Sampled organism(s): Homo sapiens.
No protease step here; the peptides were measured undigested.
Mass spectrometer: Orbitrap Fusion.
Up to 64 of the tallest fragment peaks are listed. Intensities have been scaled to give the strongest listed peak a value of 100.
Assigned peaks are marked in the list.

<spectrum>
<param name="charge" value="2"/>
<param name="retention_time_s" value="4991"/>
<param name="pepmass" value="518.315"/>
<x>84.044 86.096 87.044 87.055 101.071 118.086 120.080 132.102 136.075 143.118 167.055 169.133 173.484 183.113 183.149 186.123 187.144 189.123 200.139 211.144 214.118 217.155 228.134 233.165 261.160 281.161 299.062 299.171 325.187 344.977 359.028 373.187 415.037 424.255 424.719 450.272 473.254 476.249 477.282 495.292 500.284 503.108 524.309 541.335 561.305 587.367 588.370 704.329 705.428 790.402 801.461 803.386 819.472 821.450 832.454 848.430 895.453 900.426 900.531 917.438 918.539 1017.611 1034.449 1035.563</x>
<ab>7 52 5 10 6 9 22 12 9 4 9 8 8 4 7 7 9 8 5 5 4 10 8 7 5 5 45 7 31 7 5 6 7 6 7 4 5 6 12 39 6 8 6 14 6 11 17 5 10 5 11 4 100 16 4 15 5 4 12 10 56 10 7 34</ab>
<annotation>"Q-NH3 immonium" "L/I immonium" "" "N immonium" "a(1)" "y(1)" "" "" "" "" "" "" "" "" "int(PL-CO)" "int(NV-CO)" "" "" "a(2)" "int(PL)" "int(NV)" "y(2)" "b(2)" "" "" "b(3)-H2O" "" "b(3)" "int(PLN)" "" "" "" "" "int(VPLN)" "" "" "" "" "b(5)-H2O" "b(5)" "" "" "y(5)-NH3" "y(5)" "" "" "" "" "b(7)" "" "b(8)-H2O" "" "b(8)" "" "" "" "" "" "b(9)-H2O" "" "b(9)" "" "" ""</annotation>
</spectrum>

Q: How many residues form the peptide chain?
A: The peptide has 10 residues.

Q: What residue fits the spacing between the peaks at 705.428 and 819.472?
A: The spacing of 114.044 matches asparagine (N), whose residue mass is 114.043.

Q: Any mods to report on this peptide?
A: No, none to report.

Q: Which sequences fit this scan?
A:
  QVAPVPLNVV (confident)

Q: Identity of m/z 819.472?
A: m/z 819.472 corresponds to b(8), i.e. the first 8 residues (QVAPVPLN), charge 1+.

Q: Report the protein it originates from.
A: Kinectin (KTN1, Q86UP2), residues 96 to 105.